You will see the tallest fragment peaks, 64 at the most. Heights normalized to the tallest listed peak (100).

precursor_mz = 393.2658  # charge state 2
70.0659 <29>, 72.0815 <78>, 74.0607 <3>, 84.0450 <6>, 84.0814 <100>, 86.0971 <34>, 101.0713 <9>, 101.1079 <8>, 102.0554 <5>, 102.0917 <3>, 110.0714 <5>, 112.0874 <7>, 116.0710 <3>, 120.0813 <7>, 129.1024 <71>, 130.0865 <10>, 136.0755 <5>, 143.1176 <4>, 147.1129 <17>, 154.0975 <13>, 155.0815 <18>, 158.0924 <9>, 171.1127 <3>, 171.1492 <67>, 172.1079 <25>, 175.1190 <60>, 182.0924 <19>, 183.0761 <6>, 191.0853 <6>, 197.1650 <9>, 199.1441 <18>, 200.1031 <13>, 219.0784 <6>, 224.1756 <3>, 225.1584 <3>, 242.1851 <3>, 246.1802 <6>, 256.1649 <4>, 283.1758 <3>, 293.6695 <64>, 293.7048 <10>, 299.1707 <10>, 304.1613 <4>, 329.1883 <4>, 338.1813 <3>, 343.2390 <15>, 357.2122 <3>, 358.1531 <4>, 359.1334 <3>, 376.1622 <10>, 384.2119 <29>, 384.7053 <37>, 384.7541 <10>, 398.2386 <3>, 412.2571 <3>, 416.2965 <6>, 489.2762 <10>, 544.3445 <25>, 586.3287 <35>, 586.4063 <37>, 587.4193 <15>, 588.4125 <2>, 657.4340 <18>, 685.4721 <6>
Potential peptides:
1) KLGIQVK | probable, 90%
Modifications: none; Calculated mass: 784.5171 Da; Mass error: -0.0 ppm; Cleavages seen: 4 of 6; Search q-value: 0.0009
Marked peaks:
70.0659 <29> ?, 72.0815 <78> imm(V), 74.0607 <3> ?, 84.0450 <6> imm(Q-NH3), 84.0814 <100> imm(K-NH3), 86.0971 <34> imm(L/I), 101.0713 <9> imm(Q), 101.1079 <8> a1, 102.0554 <5> ?, 102.0917 <3> ?, 110.0714 <5> ?, 112.0874 <7> ?, 116.0710 <3> ?, 120.0813 <7> ?, 129.1024 <71> y1-H2O, 130.0865 <10> y1-NH3, 136.0755 <5> ?, 143.1176 <4> ?, 147.1129 <17> y1, 154.0975 <13> ?, 155.0815 <18> ?, 158.0924 <9> ?, 171.1127 <3> ?, 171.1492 <67> ?, 172.1079 <25> ?, 175.1190 <60> ?, 182.0924 <19> ?, 183.0761 <6> ?, 191.0853 <6> ?, 197.1650 <9> ?, 199.1441 <18> ?, 200.1031 <13> ?, 219.0784 <6> ?, 224.1756 <3> b2-H2O, 225.1584 <3> b2-NH3, 242.1851 <3> b2, 246.1802 <6> y2, 256.1649 <4> ?, 283.1758 <3> ?, 293.6695 <64> ?, 293.7048 <10> ?, 299.1707 <10> internal GIQ, 304.1613 <4> ?, 329.1883 <4> ?, 338.1813 <3> ?, 343.2390 <15> ?, 357.2122 <3> y3-NH3, 358.1531 <4> ?, 359.1334 <3> ?, 376.1622 <10> ?, 384.2119 <29> ?, 384.7053 <37> ?, 384.7541 <10> precursor-NH3^2, 398.2386 <3> internal GIQV, 412.2571 <3> internal LGIQ, 416.2965 <6> ?, 489.2762 <10> ?, 544.3445 <25> y5, 586.3287 <35> ?, 586.4063 <37> ?, 587.4193 <15> ?, 588.4125 <2> ?, 657.4340 <18> y6, 685.4721 <6> ?
Another precursor seems to contribute: VVGIIKR/2 at m/z 392.77, with y1 175.1190, b2 199.1441, b3 256.1649, y3 416.2965, y5 586.4063, y6 685.4721

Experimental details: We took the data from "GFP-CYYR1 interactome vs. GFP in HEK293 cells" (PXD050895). The biological source of the sample is Homo sapiens. Sample conditions: strain: HEK293; material: cell lysate; extract: GFP-Trap affinity pull-down. Proteolysis was carried out with trypsin. MS/MS on Q Exactive HF-X, fragmentation by HCD.